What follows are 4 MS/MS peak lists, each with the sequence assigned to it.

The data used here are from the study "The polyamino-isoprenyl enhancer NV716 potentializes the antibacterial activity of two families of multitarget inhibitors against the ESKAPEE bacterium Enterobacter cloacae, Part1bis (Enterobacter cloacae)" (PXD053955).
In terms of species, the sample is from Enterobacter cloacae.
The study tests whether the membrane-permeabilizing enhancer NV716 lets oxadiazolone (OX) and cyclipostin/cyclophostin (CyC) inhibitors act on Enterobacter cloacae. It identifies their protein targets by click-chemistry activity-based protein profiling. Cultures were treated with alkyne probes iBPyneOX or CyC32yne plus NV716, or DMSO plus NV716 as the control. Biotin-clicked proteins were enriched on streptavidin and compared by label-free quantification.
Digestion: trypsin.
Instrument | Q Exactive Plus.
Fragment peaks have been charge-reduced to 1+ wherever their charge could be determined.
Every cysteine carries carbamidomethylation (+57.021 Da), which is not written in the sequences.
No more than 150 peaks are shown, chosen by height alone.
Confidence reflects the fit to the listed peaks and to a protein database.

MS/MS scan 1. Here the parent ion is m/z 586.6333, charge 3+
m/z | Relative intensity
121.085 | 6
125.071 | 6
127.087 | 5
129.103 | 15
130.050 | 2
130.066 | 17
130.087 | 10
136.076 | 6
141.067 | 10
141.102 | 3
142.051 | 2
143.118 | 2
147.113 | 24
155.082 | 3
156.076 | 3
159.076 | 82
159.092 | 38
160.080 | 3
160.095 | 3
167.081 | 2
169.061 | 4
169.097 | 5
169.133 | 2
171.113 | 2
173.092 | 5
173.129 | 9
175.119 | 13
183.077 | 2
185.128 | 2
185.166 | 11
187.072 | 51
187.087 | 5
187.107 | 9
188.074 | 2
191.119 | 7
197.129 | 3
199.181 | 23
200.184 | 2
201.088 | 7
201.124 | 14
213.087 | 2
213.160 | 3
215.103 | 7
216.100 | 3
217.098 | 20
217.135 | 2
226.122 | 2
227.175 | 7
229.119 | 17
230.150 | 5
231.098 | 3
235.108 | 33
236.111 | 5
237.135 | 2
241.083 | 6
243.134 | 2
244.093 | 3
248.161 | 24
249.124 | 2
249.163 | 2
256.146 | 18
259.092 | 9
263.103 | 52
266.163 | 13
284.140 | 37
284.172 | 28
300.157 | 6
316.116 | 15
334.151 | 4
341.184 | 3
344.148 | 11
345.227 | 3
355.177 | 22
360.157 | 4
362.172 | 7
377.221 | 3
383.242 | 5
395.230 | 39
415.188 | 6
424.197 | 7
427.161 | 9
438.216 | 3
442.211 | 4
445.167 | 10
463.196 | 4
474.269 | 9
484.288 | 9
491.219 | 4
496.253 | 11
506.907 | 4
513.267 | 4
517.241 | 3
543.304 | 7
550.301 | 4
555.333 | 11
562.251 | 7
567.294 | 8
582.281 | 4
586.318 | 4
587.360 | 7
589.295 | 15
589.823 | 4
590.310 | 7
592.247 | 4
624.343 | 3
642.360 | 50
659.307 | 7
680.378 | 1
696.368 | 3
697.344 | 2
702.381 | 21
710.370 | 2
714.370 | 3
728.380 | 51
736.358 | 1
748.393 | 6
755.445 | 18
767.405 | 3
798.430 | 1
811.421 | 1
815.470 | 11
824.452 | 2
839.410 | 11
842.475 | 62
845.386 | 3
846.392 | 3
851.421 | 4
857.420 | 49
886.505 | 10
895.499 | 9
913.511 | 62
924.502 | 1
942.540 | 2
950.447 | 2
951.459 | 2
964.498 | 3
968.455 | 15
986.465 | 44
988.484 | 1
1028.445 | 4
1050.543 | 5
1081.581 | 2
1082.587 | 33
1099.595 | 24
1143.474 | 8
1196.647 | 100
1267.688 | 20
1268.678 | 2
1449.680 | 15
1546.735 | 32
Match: FDVEAPWASLSATVHK
Match probability: 99%
Molecular formula: C81H120N20O24
Precursor error: -0.2 ppm
Marked peaks: 129.103 [y1-H2O]; 130.087 [y1-NH3]; 141.067 [internal-AS-H2O]; 141.102 [internal-AP-CO]; 147.113 [y1]; 155.082 [internal-AT-H2O]; 159.076 [internal-AS]; 159.092 [immonium W]; 160.080 [internal-AS iso1]; 160.095 [immonium W iso1]; 169.097 [internal-AP]; 173.092 [internal-AT]; 173.129 [internal-SL-CO]; 183.077 [internal-EA-H2O]; 187.107 [internal-DV-CO]; 201.088 [internal-EA]; 201.124 [internal-SL]; 215.103 [internal-DV]; 229.119 [internal-VE]; 235.108 [a2]; 236.111 [a2 iso1]; 237.135 [internal-VH]; 256.146 [internal-PW-CO]; 263.103 [b2]; 266.163 [y2-H2O]; 284.140 [internal-PW]; 284.172 [y2]; 300.157 [internal-VEA]; 344.148 [internal-DVE]; 355.177 [internal-APW]; 362.172 [b3]; 383.242 [y3]; 415.188 [internal-DVEA]; 442.211 [internal-PWAS]; 484.288 [y4]; 491.219 [b4]; 550.301 [y10++]; 555.333 [y5]; 562.251 [b5]; 589.823 [y11-H2O++]; 590.310 [y11-NH3++]; 624.343 [y6-H2O]; 642.360 [y6]; 659.307 [b6]; 755.445 [y7]; 842.475 [y8]; 845.386 [b7]; 846.392 [b7 iso1]; 895.499 [y9-H2O]; 913.511 [y9]; 1081.581 [y10-H2O]; 1099.595 [y10]; 1196.647 [y11]; 1267.688 [y12]; 1268.678 [y12 iso1]

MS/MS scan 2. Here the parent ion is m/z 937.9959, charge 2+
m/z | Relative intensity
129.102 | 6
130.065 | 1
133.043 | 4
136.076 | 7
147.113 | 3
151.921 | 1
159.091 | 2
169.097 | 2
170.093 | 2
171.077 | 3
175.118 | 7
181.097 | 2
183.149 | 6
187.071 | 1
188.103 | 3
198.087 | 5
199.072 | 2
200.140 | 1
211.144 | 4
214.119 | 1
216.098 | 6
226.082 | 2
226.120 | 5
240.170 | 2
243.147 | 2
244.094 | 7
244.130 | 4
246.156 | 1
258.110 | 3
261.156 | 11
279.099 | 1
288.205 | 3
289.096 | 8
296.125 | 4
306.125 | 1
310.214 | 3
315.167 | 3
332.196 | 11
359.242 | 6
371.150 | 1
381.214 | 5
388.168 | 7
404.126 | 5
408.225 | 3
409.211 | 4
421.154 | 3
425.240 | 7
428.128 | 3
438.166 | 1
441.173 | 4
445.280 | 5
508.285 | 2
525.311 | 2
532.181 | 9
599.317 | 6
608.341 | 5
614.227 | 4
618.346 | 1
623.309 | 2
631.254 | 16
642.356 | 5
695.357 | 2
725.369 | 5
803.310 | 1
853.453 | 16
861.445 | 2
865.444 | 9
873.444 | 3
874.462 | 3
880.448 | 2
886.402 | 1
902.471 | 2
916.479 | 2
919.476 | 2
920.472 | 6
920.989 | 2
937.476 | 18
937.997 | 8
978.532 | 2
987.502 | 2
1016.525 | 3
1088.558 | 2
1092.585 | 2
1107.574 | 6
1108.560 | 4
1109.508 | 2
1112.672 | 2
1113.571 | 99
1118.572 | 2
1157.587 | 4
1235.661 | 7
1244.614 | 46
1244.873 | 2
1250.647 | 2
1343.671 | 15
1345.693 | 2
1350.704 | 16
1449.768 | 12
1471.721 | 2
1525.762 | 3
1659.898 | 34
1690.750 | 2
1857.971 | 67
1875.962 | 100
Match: QSPIVDKEIQEYLANK
Match probability: 99%
Molecular formula: C83H135N21O28
Precursor error: -0.7 ppm
Marked peaks: 129.102 [y1-H2O]; 136.076 [immonium Y]; 147.113 [y1]; 188.103 [a2]; 198.087 [b2-H2O]; 199.072 [b2-NH3]; 216.098 [b2]; 243.147 [y2-H2O]; 244.130 [y2-NH3]; 261.156 [y2]; 296.125 [b3-NH3]; 310.214 [internal-PIV]; 315.167 [y3-NH3]; 332.196 [y3]; 408.225 [b4-H2O]; 409.211 [b4-NH3]; 425.240 [internal-PIVD]; 445.280 [y4]; 508.285 [b5-NH3]; 525.311 [b5]; 608.341 [y5]; 618.346 [y10++]; 623.309 [b6-NH3]; 725.369 [y12++]; 865.444 [y7]; 880.448 [b8-NH3]; 937.997 [prec++]; 978.532 [y8]; 1107.574 [y9]; 1108.560 [y9 iso1]; 1235.661 [y10]; 1250.647 [b11-NH3]; 1350.704 [y11]; 1449.768 [y12]; 1525.762 [b13-H2O]; 1659.898 [y14]

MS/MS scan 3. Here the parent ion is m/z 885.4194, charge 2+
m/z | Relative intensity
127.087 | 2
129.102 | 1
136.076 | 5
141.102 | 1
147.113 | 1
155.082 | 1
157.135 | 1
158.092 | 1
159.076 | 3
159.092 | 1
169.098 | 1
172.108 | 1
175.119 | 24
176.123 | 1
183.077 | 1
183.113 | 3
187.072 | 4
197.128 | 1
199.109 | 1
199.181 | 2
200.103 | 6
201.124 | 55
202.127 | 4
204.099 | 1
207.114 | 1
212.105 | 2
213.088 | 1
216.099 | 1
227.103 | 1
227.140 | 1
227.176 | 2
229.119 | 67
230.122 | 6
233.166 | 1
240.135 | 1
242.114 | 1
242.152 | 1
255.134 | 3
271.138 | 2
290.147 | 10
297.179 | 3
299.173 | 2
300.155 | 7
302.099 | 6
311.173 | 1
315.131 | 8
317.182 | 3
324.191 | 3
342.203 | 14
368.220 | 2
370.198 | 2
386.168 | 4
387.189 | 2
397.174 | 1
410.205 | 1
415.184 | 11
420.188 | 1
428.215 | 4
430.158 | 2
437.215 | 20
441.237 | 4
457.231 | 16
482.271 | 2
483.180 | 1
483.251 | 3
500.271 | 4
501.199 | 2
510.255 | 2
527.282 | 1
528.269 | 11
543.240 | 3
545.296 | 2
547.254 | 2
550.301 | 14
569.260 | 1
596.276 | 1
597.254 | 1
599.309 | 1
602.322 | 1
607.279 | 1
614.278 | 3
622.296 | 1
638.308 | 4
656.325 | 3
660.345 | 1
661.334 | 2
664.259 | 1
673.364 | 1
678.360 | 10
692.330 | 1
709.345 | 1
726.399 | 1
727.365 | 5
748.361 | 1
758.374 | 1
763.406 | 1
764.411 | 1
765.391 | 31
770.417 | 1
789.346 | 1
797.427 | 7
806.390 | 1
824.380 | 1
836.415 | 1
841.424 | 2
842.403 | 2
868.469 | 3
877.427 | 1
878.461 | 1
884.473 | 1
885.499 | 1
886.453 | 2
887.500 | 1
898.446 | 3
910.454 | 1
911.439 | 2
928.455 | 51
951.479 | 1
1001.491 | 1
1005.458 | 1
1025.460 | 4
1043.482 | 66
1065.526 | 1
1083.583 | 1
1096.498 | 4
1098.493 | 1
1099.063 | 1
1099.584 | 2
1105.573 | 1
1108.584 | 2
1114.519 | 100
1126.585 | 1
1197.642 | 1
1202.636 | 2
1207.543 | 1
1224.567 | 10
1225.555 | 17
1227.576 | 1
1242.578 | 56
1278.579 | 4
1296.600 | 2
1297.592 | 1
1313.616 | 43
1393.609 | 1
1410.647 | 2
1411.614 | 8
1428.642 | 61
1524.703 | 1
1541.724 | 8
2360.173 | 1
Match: DLLDAQADYSQLFDR
Match probability: 99%
Molecular formula: C77H116N20O28
Precursor error: -1.4 ppm
Marked peaks: 136.076 [immonium Y]; 158.092 [y1-NH3]; 159.076 [internal-DA-CO]; 172.108 [internal-AQ-CO]; 175.119 [y1]; 176.123 [y1 iso1]; 187.072 [internal-DA]; 199.181 [internal-LL-CO]; 200.103 [internal-AQ]; 201.124 [a2]; 202.127 [a2 iso1]; 216.099 [internal-SQ]; 227.176 [internal-LL]; 229.119 [b2]; 230.122 [b2 iso1]; 242.152 [internal-QL]; 271.138 [internal-AQA]; 290.147 [y2]; 300.155 [internal-LDA]; 315.131 [internal-DAQ]; 324.191 [b3-H2O]; 342.203 [b3]; 386.168 [internal-DAQA]; 420.188 [y3-NH3]; 428.215 [internal-LDAQ]; 437.215 [y3]; 457.231 [b4]; 500.271 [a5]; 510.255 [b5-H2O]; 528.269 [b5]; 550.301 [y4]; 656.325 [b6]; 660.345 [y5-H2O]; 661.334 [y5-NH3]; 678.360 [y5]; 727.365 [b7]; 748.361 [y6-NH3]; 765.391 [y6]; 824.380 [b8-H2O]; 928.455 [y7]; 1005.458 [b9]; 1043.482 [y8]; 1114.519 [y9]; 1224.567 [y10-H2O]; 1225.555 [y10-NH3]; 1242.578 [y10]; 1296.600 [y11-NH3]; 1297.592 [y11-NH3 iso1]; 1313.616 [y11]; 1411.614 [y12-NH3]; 1428.642 [y12]; 1524.703 [y13-NH3]; 1541.724 [y13]

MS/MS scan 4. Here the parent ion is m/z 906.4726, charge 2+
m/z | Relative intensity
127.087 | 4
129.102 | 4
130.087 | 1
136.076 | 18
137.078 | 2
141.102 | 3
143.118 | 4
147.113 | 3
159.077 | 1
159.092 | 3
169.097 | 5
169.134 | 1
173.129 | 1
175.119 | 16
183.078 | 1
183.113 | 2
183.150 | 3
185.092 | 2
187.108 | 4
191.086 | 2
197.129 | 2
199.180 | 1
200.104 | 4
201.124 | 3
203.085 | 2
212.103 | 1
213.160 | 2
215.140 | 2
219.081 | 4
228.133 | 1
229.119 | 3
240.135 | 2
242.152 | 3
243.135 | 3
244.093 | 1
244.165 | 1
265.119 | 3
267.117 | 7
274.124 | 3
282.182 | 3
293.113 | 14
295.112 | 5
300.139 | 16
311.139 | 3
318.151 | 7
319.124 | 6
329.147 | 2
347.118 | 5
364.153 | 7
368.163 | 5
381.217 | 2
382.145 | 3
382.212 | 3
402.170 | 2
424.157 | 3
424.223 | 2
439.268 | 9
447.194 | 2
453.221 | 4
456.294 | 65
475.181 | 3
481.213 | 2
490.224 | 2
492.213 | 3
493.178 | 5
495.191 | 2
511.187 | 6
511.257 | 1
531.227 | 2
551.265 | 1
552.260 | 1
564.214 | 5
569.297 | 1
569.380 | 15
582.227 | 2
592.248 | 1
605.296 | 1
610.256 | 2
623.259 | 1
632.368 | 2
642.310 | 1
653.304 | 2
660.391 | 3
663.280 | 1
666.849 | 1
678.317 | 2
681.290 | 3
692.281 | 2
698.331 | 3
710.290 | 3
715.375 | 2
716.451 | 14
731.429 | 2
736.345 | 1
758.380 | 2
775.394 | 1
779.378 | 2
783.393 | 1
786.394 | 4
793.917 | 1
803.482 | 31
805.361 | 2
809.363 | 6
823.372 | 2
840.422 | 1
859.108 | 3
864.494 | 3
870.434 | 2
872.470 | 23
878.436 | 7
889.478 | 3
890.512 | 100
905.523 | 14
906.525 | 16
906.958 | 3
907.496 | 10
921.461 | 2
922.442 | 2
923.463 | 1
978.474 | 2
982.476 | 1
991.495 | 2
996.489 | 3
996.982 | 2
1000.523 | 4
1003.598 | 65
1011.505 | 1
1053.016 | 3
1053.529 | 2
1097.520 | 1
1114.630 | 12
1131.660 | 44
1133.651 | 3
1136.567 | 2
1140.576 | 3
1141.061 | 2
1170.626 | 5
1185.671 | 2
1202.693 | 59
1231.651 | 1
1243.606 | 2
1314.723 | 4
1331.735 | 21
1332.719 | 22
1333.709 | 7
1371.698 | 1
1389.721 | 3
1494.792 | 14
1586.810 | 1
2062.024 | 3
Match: VSMYEAQLSSFLPAIR
Match probability: 99%
Molecular formula: C82H130N20O24S
Precursor error: +1.0 ppm
Marked peaks: 136.076 [immonium Y]; 137.078 [immonium Y iso1]; 169.097 [b2-H2O]; 173.129 [internal-LS-CO]; 175.119 [y1]; 183.113 [internal-LS-H2O]; 187.108 [b2]; 191.086 [internal-SM-CO]; 200.104 [internal-AQ]; 201.124 [internal-LS]; 219.081 [internal-SM]; 242.152 [internal-QL]; 265.119 [internal-YE-CO]; 267.117 [internal-MY-CO]; 282.182 [internal-LPA]; 293.113 [internal-YE]; 295.112 [internal-MY]; 300.139 [b3-H2O]; 311.139 [internal-EAQ-H2O]; 318.151 [b3]; 329.147 [internal-EAQ]; 364.153 [internal-YEA]; 382.145 [internal-SMY]; 424.157 [internal-MYE]; 439.268 [y4-NH3]; 453.221 [a4]; 456.294 [y4]; 481.213 [b4]; 492.213 [internal-YEAQ]; 495.191 [internal-MYEA]; 511.187 [internal-SMYE]; 569.380 [y5]; 592.248 [b5-H2O]; 610.256 [b5]; 653.304 [a6]; 663.280 [b6-H2O]; 681.290 [b6]; 716.451 [y6]; 803.482 [y7]; 809.363 [b7]; 890.512 [y8]; 922.442 [b8]; 1003.598 [y9]; 1114.630 [y10-NH3]; 1131.660 [y10]; 1185.671 [y11-NH3]; 1202.693 [y11]; 1314.723 [y12-NH3]; 1331.735 [y12]; 1332.719 [y12 iso1]; 1333.709 [y12 iso2]; 1494.792 [y13]